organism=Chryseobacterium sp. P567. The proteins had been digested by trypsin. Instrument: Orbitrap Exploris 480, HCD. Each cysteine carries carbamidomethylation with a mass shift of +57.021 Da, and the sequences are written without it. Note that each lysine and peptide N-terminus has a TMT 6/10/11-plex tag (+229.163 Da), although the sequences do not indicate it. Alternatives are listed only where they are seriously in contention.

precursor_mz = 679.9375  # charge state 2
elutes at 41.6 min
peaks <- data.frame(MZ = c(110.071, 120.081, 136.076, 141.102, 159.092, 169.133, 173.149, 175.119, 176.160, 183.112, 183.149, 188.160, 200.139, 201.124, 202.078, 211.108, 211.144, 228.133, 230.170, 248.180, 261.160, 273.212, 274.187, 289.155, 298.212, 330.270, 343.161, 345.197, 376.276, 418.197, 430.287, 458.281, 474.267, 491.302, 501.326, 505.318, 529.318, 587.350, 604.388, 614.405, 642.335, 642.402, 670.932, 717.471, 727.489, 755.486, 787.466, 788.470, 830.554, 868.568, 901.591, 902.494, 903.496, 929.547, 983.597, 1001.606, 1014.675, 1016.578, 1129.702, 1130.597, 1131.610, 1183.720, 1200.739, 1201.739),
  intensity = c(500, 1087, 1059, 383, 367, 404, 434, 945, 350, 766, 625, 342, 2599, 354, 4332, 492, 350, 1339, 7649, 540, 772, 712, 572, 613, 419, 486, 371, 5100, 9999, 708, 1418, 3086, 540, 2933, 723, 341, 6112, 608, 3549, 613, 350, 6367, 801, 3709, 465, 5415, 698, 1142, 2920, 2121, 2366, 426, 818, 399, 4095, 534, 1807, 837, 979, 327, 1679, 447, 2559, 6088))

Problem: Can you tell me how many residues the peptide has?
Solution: Peptide length = 8 residues.

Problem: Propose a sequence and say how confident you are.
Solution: DLALLIDK (firm)

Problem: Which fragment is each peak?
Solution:
m/z 376.276: y1
m/z 491.302: y2
m/z 604.388: y3
m/z 717.471: y4
m/z 830.554: y5
m/z 901.591: y6
m/z 1014.675: y7
m/z 345.197: b1
m/z 458.281: b2
m/z 529.318: b3
m/z 642.402: b4
m/z 755.486: b5
m/z 868.568: b6
m/z 983.597: b7
m/z 430.287: a2
m/z 501.326: a3
m/z 614.405: a4
m/z 727.489: a5
m/z 670.932: p-H2O++
m/z 298.212: LAL internal
m/z 230.170: tag ion

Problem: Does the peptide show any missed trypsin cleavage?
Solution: None.